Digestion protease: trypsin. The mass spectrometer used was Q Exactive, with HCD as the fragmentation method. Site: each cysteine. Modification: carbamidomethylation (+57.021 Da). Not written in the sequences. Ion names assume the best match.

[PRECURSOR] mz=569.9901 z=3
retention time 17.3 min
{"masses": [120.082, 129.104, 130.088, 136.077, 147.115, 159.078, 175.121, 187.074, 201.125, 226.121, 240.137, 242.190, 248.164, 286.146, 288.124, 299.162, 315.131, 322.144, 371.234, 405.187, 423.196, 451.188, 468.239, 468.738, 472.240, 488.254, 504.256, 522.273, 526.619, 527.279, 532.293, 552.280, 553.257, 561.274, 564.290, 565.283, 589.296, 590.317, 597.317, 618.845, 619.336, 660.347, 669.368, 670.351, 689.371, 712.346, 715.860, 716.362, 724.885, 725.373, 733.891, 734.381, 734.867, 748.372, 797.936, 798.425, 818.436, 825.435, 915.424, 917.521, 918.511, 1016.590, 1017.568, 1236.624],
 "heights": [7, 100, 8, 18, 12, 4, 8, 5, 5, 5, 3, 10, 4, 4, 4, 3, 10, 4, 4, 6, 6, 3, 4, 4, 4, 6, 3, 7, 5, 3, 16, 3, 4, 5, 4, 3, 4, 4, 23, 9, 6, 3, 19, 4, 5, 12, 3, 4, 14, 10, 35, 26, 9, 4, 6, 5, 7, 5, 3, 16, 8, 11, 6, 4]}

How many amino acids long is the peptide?
It has 15 residues.

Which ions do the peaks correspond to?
{"147.12": "y1 +K", "248.16": "y2 +T", "917.52": "y8", "1016.59": "y9 +V", "618.85": "y11++ +GY", "669.37": "y12++ +T", "733.89": "y13++ +E", "797.94": "y14++ +K", "532.29": "y14+++", "242.19": "b2 +LK", "371.23": "b3 +E", "129.10": "y1-H2O", "130.09": "y1-NH3", "724.89": "y13-H2O++", "725.37": "y13-NH3++", "286.15": "internal-PST", "288.12": "internal-ETG", "322.14": "internal-TGY", "451.19": "internal-ETGY", "136.08": "Y immonium"}

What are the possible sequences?
1. LKETGYVVERPSTTK (prob. 99%)